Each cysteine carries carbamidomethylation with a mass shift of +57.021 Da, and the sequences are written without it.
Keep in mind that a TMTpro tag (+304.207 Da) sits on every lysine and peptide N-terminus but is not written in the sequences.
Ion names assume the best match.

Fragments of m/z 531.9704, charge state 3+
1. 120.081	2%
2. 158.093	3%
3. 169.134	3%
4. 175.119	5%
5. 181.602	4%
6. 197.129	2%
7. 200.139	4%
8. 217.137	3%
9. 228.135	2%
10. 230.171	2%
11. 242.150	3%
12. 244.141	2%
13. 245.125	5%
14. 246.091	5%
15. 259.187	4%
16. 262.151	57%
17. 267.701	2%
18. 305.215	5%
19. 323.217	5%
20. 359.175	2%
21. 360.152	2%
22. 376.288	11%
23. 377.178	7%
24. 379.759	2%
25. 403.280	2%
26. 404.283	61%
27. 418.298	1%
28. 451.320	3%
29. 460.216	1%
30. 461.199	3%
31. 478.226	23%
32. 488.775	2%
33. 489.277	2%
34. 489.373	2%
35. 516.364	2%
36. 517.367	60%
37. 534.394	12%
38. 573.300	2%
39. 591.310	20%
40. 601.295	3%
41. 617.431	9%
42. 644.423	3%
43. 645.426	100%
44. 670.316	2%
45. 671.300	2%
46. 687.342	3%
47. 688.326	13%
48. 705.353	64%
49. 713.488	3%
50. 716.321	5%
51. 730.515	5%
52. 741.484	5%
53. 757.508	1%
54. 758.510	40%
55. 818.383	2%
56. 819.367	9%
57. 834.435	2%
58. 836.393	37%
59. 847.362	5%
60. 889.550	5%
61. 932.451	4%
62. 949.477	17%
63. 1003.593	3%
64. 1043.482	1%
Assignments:
| m/z | ion |
|---|---|
| 175.119 | y1 +R |
| 262.151 | y2 +S |
| 377.178 | y3 +D |
| 478.226 | y4 +T |
| 591.310 | y5 +L |
| 705.353 | y6 +N |
| 836.393 | y7 +M |
| 949.477 | y8 +L |
| 404.283 | b1 +V |
| 517.367 | b2 +L |
| 645.426 | b3 +Q |
| 758.510 | b4 +L |
| 889.550 | b5 +M |
| 1003.593 | b6 +N |
| 158.093 | y1-NH3 |
| 244.141 | y2-H2O |
| 245.125 | y2-NH3 |
| 360.152 | y3-NH3 |
| 460.216 | y4-H2O |
| 461.199 | y4-NH3 |
| 573.300 | y5-H2O |
| 687.342 | y6-H2O |
| 688.326 | y6-NH3 |
| 818.383 | y7-H2O |
| 819.367 | y7-NH3 |
| 932.451 | y8-NH3 |
| 741.484 | b4-NH3 |
| 376.288 | a1 |
| 489.373 | a2 |
| 617.431 | a3 |
| 730.515 | a4 |
| 200.139 | int. NL-CO |
| 228.135 | int. NL |
| 242.150 | int. LQ |
| 246.091 | int. MN |
| 359.175 | int. LMN |
| 305.215 | tag ion |
Putative peptide: VLQLMNLTDSR (99%)
Chemical formula: C62[13C]7H121N17[15N]2O21S
Precursor mass error: +0.8 ppm
Cleavages seen: 10 of 10
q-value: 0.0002
Observed mass: 1592.889 Da

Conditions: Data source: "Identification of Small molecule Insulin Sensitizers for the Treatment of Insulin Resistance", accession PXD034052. Sample source (organism): Mus musculus. Reduction, alkylation, SP3 cleanup, trypsin/Lys-C digestion, TMTpro-16plex labelling, pooling, basic pH reverse-phase fractionation (24 fractions, 12 analysed), stage-tip desalting, LC-MS/MS on Orbitrap Eclipse. The sample: multiplex: pooled TMTpro-16plex channels of mixed experimental conditions. Proteolysis: trypsin. Acquisition details: instrument Orbitrap Eclipse, fragmentation HCD.